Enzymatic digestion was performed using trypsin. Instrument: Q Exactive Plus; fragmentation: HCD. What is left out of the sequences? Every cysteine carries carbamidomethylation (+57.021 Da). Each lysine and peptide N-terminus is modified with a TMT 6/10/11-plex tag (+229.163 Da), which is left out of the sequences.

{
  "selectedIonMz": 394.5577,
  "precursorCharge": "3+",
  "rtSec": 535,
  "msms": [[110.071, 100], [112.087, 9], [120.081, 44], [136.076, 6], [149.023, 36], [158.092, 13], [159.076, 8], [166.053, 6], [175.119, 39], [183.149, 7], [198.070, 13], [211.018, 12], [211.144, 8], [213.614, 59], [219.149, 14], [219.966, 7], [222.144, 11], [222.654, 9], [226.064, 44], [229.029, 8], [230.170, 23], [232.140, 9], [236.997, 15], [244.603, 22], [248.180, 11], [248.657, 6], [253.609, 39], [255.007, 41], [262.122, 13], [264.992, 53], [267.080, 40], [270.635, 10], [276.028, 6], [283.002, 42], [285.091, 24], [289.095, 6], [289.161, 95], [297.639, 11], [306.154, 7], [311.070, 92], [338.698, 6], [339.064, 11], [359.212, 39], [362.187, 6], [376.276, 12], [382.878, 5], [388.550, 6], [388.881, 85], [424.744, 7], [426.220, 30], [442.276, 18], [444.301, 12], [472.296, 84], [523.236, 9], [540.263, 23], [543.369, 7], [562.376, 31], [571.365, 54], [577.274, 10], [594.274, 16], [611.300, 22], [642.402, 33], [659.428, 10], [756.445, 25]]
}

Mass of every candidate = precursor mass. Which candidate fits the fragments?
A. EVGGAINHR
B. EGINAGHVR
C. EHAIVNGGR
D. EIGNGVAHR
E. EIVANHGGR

E = EIVANHGGR. b and y ions with a match: 5 for A, 2 for B, 4 for C, 3 for D and 14 for E.

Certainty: 0.99
Matched peaks: 175.119: y1; 232.140: y2; 289.161: y3; 426.220: y4; 213.614: y4^2+; 540.263: y5; 270.635: y5^2+; 611.300: y6; 306.154: y6^2+; 359.212: b1; 472.296: b2; 571.365: b3; 642.402: b4; 756.445: b5; 158.092: y1-17; 523.236: y5-17; 262.122: y5-17^2+; 594.274: y6-17; 297.639: y6-17^2+; 444.301: a2; 543.369: a3; 388.550: precursor-18^3+; 388.881: precursor-17^3+; 110.071: imm H; 112.087: imm R-17; 230.170: whole tag